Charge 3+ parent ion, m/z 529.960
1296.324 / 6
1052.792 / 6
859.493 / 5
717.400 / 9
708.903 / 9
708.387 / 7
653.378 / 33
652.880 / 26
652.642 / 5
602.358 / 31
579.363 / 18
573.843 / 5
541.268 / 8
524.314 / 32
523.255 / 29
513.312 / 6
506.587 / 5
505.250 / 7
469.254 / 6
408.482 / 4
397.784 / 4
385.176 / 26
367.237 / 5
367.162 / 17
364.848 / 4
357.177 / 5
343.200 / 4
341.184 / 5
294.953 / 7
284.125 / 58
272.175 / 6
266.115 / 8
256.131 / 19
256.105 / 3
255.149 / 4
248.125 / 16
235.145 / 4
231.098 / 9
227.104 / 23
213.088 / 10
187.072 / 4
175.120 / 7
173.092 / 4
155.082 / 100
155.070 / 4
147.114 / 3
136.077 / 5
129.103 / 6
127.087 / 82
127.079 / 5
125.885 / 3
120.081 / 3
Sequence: GPETGVPQSRPPIPR - 99%
Modified residues: none
Theoretical neutral mass: 1586.8529 Da
Intensity explained: 80%
Bond coverage: 8 of 14
Source protein: E3 ubiquitin-protein ligase RNF43 (RNF43, Q68DV7)
Position in protein: 570-584
Neutral mass: 1586.858 Da
Stretches of unproven order: G1-P2, P7-R10, P11-I13
Marked peaks: a2 = 127.087, b2 = 155.082, y1 = 175.120, internal ET-18 = 213.088, internal PE = 227.104, internal ET = 231.098, y2-17 = 255.149, a3 = 256.131, b3-18 = 266.115, y2 = 272.175, b3 = 284.125, a4 = 357.177, b4-18 = 367.162, b4 = 385.176, internal PQSR = 469.254, b6-18 = 523.255, y9^2+ = 524.314, b6 = 541.268, y10^2+ = 573.843, y5 = 579.363, y11^2+ = 602.358, y12^2+ = 652.880, y12^2+ isotope = 653.378, y13-18^2+ = 708.387, y13^2+ = 717.400

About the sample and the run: Organism of origin: Homo sapiens. Frag. method: HCD.